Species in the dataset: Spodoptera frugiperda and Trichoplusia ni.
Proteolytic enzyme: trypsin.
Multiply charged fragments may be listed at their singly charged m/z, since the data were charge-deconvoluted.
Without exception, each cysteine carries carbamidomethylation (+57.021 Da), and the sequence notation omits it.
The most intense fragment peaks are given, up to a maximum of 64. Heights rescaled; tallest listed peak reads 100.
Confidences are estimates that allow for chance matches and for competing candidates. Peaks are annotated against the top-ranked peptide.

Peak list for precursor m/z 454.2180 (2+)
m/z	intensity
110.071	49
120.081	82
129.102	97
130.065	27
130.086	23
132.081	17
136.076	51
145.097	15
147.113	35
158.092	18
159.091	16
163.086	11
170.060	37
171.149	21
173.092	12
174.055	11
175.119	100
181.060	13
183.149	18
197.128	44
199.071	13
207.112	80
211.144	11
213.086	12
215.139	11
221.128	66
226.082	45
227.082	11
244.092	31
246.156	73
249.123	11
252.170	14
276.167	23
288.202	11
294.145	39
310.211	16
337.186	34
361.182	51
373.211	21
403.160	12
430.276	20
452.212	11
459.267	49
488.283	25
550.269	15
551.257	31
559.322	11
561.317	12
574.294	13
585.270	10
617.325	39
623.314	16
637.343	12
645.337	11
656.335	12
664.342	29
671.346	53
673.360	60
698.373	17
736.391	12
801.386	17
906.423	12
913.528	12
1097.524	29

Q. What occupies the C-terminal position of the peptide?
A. Arginine, symbol R.

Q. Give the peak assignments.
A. {"y1 +R": 175.12, "y2 +A": 246.16, "y3 +D": 361.18, "y4 +W[+3.9949]": 551.26, "y5 +L": 664.34, "b2 +EN": 244.09, "y1-NH3": 158.09, "b2-H2O": 226.08, "immonium W": 159.09}

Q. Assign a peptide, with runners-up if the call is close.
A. ENLW[+3.9949]DAR (confidence 90%)

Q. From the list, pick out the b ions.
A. b2.